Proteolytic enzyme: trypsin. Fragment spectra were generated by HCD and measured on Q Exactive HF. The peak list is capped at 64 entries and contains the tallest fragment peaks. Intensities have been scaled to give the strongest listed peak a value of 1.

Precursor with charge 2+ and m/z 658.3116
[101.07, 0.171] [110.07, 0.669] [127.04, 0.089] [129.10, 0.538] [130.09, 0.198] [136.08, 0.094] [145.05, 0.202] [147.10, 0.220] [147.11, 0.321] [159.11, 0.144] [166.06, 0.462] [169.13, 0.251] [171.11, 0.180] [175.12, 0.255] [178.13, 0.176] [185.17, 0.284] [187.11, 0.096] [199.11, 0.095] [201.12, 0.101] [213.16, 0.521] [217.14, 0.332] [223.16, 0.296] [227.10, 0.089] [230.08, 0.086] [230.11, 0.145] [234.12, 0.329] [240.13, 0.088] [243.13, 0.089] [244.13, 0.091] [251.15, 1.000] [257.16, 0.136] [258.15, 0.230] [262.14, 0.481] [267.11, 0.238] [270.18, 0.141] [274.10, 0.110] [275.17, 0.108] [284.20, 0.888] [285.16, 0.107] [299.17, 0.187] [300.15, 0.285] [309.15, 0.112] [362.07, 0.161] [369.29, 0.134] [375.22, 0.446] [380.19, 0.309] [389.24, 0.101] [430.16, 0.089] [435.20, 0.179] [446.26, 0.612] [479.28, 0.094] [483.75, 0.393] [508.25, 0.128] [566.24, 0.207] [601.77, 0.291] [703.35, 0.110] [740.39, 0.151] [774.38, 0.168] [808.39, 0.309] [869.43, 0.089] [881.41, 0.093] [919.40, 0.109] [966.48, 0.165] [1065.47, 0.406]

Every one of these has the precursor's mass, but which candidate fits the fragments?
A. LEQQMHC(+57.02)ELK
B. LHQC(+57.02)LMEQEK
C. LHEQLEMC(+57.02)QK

The answer is LHEQLEMC(+57.02)QK, option C. The matched b and y ions number 4 for A, 4 for B and 10 for C.

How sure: secure
Fragment annotation:
| m/z | ion |
|---|---|
| 101.07 | Imm-Q |
| 110.07 | Imm-H |
| 129.10 | y1-H2O+ |
| 130.09 | y1-NH3+ |
| 147.11 | y1+ |
| 223.16 | a2+ |
| 251.15 | b2+ |
| 257.16 | y2-H2O+ |
| 258.15 | y2-NH3+ |
| 275.17 | y2+ |
| 380.19 | b3+ |
| 435.20 | y3+ |
| 508.25 | b4+ |
| 566.24 | y4+ |
| 601.77 | y9++ |
| 881.41 | b7+ |
| 919.40 | y7-NH3+ |
| 1065.47 | y8+ |